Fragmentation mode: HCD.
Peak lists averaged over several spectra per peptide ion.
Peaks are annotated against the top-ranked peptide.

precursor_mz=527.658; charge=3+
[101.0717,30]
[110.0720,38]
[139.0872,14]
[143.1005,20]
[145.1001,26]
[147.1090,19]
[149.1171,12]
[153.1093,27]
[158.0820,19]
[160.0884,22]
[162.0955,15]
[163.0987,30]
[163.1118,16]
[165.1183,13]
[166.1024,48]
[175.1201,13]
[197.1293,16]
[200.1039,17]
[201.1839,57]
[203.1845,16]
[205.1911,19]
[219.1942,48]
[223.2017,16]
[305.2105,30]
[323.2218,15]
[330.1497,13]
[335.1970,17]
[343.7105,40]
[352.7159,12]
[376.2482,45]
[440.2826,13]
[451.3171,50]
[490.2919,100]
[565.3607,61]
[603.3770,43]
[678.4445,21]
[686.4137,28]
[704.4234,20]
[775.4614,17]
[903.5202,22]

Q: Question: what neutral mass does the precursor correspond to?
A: Evaluating 3 × (m/z − 1.00728) gives 1579.952 Da.

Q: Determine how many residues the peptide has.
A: 9 residues in total.

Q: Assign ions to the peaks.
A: {"451.3171": "y1 +K(+304.21)", "565.3607": "y2 +N", "678.4445": "y3 +I", "376.2482": "b1 +(+304.21)-A", "490.2919": "b2 +N", "603.3770": "b3 +L", "704.4234": "b4 +T", "775.4614": "b5 +A", "903.5202": "b6 +Q", "686.4137": "b4-18", "101.0717": "Q immonium", "305.2105": "whole tag"}

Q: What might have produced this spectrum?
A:
#1 (+304.21)-ANLTAQINK(+304.21) | 99%

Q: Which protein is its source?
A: Small ribosomal subunit protein bS20 (rpsT, P0A7U7), residues 77 to 85.

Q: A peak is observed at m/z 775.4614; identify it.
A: m/z 775.4614 represents b5, namely the first 5 residues (ANLTA), charge 1+.

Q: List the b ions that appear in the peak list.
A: b1, b2, b3, b4, b5 and b6.